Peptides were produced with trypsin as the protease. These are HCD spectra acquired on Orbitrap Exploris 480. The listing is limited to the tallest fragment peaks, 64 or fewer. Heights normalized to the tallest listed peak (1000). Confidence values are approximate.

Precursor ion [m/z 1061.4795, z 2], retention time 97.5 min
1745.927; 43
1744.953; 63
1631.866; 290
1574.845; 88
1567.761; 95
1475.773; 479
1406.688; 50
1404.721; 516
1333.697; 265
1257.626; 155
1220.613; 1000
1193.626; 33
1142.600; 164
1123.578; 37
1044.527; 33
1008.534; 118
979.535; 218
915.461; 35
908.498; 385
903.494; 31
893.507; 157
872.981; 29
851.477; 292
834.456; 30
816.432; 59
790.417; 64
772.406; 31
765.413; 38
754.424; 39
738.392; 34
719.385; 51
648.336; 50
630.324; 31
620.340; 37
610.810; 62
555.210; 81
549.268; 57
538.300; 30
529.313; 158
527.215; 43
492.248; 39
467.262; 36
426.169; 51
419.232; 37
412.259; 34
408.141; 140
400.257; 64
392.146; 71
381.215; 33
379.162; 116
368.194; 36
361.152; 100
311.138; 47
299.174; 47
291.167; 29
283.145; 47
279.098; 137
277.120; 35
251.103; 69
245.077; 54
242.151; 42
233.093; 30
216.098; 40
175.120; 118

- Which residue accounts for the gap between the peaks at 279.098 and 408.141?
  Gap of 129.043 observed, consistent with residue mass 129.043 for glutamate (E).

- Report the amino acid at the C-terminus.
  Arginine, symbol R.

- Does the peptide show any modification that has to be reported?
  Negative.

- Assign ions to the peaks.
  - 175.12: y1
- 529.31: y5
- 754.42: y7
- 851.48: y8
- 908.50: y9
- 979.54: y10
- 1142.60: y11
- 1257.63: y12
- 1567.76: y14
- 279.10: b2
- 408.14: b3
- 555.21: b4
- 834.46: y8-NH3
- 251.10: a2
- 527.22: a4
- 392.15: internal DEF
- 426.17: internal YFD

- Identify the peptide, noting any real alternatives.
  {"YDEFYFDYAGPPQPSAVR": 0.99}
Probably co-isolated: YSQLGVAALPDDKFQALMR (2+), giving b3 379.16, b4 492.25, b5 549.27, b6 648.34, y6 765.41, b8 790.42, y7 893.51, b9 903.49, y8 1008.53, y10 1220.61, y11 1333.70, y13 1475.77, y14 1574.85, y15 1631.87, y16 1744.95